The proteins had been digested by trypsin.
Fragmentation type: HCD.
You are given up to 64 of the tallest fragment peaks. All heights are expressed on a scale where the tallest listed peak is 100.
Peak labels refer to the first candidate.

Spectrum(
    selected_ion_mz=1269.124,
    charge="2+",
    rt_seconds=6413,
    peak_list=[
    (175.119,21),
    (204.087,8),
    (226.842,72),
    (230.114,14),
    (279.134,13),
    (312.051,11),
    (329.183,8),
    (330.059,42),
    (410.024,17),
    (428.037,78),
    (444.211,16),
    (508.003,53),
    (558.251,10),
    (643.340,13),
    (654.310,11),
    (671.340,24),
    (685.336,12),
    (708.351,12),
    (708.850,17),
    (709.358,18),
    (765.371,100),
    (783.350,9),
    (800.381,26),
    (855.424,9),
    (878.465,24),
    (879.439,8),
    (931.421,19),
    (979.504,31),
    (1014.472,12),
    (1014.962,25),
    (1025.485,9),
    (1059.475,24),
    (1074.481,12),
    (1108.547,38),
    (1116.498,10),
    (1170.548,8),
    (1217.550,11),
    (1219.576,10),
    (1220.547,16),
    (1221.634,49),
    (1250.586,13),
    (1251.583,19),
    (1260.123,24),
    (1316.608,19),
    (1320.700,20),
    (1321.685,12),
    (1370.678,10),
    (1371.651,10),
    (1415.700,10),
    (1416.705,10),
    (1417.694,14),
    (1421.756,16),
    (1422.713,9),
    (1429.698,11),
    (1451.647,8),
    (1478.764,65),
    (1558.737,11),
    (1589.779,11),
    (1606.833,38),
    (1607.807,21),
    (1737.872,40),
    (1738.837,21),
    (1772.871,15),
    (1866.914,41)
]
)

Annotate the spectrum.
y(1) at 175.119, b(3) at 329.183, b(4) at 444.211, b(5) at 558.251, a(6) at 643.340, b(6)-17 at 654.310, b(6) at 671.340, y(6) at 765.371, b(7)-17 at 783.350, b(7) at 800.381, y(7) at 878.465, b(8) at 931.421, y(8) at 979.504, b(9) at 1059.475, y(9) at 1108.547, b(10) at 1116.498, b(11) at 1217.550, y(10) at 1221.634, precursor-18(2+) at 1260.123, b(12) at 1316.608, y(11) at 1320.700, y(12) at 1421.756, b(13) at 1429.698, y(13) at 1478.764, b(14) at 1558.737, y(14)-17 at 1589.779, y(14) at 1606.833, y(15) at 1737.872, b(16) at 1772.871, y(16) at 1866.914

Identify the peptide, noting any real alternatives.
AKEDNIEMQGTVLETLPNTMFR, 99%

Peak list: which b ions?
b3, b4, b5, b6, b7, b8, b9, b10, b11, b12, b13, b14 and b16.